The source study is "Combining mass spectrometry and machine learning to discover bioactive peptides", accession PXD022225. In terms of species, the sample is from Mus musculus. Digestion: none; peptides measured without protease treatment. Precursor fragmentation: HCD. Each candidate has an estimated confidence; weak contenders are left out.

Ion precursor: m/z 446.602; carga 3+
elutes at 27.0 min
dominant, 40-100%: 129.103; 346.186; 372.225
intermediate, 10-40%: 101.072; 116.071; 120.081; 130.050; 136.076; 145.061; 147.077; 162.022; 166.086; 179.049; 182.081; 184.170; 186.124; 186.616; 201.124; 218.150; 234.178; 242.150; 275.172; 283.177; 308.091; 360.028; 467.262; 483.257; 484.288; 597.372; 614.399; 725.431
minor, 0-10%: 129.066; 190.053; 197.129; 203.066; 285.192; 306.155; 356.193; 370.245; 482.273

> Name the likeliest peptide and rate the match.
KLQNLQLQPGKA [0.99]

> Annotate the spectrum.
y4 = 372.225, int PGK = 283.177, b4-NH3 = 467.262, b4 = 484.288, y2 = 218.150, y3 = 275.172, y5-NH3 = 483.257, y2-NH3 = 201.124, b6 = 725.431, b5 = 597.372, imm. Q = 101.072, y4++ = 186.616, b3 = 370.245, int LQN = 356.193

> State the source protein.
Sterol carrier protein 2 (Scp2, P32020), residues 534 to 545.

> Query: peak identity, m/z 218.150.
The peak at m/z 218.150 belongs to y2, i.e. the last 2 residues (KA), charge 1+.

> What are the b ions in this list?
b3, b4, b5 and b6.